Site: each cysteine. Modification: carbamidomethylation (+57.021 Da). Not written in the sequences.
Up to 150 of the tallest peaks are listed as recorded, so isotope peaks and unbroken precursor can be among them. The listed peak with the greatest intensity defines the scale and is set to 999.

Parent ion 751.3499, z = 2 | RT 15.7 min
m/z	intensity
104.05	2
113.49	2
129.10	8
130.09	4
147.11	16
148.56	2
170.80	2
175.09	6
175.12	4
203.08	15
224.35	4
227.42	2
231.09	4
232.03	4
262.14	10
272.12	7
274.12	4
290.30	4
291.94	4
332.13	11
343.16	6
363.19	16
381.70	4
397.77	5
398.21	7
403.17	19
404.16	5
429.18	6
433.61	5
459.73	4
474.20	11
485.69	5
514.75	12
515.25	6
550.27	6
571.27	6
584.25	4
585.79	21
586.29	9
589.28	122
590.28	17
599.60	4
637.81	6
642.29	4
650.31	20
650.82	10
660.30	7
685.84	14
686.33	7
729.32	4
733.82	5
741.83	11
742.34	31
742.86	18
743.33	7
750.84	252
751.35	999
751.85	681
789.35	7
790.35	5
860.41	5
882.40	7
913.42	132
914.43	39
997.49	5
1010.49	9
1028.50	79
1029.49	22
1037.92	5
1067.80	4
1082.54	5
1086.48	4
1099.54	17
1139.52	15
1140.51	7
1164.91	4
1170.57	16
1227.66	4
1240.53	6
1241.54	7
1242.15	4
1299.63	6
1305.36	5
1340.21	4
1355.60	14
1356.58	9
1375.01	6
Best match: MAEAAPARDPETDK (99%)
Mods: none; Formula: C61H100N18O24S; Monoisotopic mass: 1500.6879 Da; Intensity explained: 82%; Backbone bonds with an ion: 11 of 13; Residues whose order the peaks leave open: P6-A7, R8-D9
Matched peaks: 104.05 = imm(M); 129.10 = y(1)-H2O; 130.09 = y(1)-NH3; 147.11 = y(1); 175.09 = a(2); 203.08 = b(2); 262.14 = y(2); 272.12 = AEA internal; 332.13 = b(3); 343.16 = AEAA internal; 363.19 = y(3); 403.17 = b(4); 404.16 = b(4) isotope; 474.20 = b(5); 514.75 = y(9)^2; 515.25 = y(9)^2 isotope; 550.27 = y(10)^2; 571.27 = y(5)-H2O; 585.79 = y(11)^2; 586.29 = y(11)^2 isotope; 589.28 = y(5); 642.29 = b(7); 650.31 = y(12)^2; 685.84 = y(13)^2; 686.33 = y(13)^2 isotope; 742.34 = precursor-H2O^2; 751.35 = precursor^2; 751.85 = precursor^2 isotope; 860.41 = y(7); 913.42 = b(9); 914.43 = b(9) isotope; 1010.49 = b(10); 1028.50 = y(9); 1099.54 = y(10); 1139.52 = b(11); 1170.57 = y(11); 1299.63 = y(12); 1355.60 = b(13)

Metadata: Sample details: run type: standard. The technique used to fragment the peptides was HCD. Material: synthetic peptides.